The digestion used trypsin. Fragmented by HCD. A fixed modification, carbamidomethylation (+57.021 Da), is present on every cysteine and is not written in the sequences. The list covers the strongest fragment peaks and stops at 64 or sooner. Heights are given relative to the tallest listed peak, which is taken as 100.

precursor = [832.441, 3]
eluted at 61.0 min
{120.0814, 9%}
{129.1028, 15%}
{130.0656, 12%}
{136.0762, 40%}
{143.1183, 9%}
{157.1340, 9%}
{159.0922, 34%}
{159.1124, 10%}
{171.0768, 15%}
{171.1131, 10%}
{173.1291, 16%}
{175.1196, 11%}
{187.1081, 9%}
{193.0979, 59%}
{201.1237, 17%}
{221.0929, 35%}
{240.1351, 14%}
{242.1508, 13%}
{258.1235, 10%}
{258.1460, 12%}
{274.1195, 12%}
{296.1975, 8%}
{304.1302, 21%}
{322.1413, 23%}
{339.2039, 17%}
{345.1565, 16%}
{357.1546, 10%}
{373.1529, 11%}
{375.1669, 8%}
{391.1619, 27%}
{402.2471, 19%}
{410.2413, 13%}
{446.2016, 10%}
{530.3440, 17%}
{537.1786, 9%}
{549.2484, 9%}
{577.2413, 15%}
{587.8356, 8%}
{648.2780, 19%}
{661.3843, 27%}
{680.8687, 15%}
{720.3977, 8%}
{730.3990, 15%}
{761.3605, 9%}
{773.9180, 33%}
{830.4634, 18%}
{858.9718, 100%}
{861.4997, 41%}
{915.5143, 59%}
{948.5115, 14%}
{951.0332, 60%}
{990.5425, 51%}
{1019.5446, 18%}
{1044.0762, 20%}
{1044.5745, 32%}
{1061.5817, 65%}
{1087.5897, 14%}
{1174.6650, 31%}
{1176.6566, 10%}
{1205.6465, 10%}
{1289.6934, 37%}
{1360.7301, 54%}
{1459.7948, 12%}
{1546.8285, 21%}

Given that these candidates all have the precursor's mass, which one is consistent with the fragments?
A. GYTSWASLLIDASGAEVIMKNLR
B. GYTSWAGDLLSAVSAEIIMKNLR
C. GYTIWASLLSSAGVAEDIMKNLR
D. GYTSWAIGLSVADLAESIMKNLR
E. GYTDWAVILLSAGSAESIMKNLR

(D)

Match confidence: 99%
Peaks accounted for: 858.9718 -> y16^2; 1061.5817 -> y9; 951.0332 -> y18^2; 193.0979 -> a2; 915.5143 -> y17^2; 1360.7301 -> y12; 990.5425 -> y8; 861.4997 -> y7; 136.0762 -> Imm-Y; 1289.6934 -> y11; 221.0929 -> b2; 159.0922 -> Imm-W; 773.9180 -> y14^2; 1044.5745 -> y19^2 isotope; 1174.6650 -> y10; 661.3843 -> y5; 391.1619 -> b4-H2O; 322.1413 -> b3; 1546.8285 -> y14; 304.1302 -> b3-H2O; 1044.0762 -> y19^2; 402.2471 -> y3; 648.2780 -> b6-H2O; 830.4634 -> y15^2; 530.3440 -> y4; 201.1237 -> int(LS); 173.1291 -> int(LS-CO); 345.1565 -> int(SWA); 730.3990 -> y13^2; 577.2413 -> b5-H2O; 680.8687 -> y12^2; 240.1351 -> int(GLS-H2O); 1087.5897 -> y20^2; 242.1508 -> int(AIG); 258.1460 -> int(GLS); 1459.7948 -> y13; 274.1195 -> int(SW); 175.1196 -> y1; 258.1235 -> int(WA); 159.1124 -> int(SV-CO); 171.1131 -> int(IG); 357.1546 -> int(TSW-H2O); 446.2016 -> int(TSWA); 143.1183 -> int(IG-CO); 761.3605 -> b7-H2O; 187.1081 -> int(SV); 587.8356 -> y10^2; 375.1669 -> int(TSW)